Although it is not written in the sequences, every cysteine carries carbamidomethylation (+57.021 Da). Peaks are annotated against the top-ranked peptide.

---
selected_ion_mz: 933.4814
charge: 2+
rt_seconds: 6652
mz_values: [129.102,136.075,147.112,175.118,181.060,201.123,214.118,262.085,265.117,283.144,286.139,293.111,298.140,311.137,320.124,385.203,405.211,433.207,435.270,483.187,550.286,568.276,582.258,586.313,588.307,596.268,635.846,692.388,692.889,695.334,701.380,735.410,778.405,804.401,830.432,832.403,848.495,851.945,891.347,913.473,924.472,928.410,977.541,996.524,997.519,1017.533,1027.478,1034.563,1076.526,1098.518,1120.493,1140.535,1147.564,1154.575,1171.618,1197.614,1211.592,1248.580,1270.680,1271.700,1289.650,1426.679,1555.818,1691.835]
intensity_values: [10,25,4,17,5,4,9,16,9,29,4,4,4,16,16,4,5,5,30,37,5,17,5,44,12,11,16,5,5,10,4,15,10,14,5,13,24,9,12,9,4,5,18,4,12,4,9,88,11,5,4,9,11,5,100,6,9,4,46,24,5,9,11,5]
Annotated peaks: 175.118 -> y1; 435.270 -> y3; 735.410 -> y6; 848.495 -> y7; 977.541 -> y8; 1034.563 -> y9; 1171.618 -> y10; 586.313 -> y10^2; 1270.680 -> y11; 635.846 -> y11^2; 692.388 -> y12^2; 1555.818 -> y14; 778.405 -> y14^2; 851.945 -> y15^2; 311.137 -> b2; 483.187 -> b4; 596.268 -> b5; 695.334 -> b6; 832.403 -> b7; 1691.835 -> b15; 1017.533 -> y9-17; 283.144 -> a2; 568.276 -> a5; 804.401 -> a7; 924.472 -> precursor-18^2; 286.139 -> int GDI; 320.124 -> int FGD; 433.207 -> int FGDI; 136.075 -> immonium Y; 692.889 -> y12^2+i
Peptide candidates:
  YFGDIVHGELGKDLFR	confident, 99%
PTMs: none | Mass error: +0.6 ppm | Matched intensity: 72% | Bond coverage: 11 of 15 | Neutral mass: 1864.948 Da | Residues the ladder does not order: G3-D4, G11-D13, L14-F15

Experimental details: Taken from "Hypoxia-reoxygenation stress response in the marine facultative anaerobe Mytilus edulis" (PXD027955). The sample was prepared from Mytilus edulis. Conditions of this sample: material: digestive gland mitochondria; extract: phosphoprotein enrichment; treatment: hypoxia-reoxygenation (10 min anoxia, 15 min reoxygenation). enzyme=trypsin. MS/MS acquired on Q Exactive.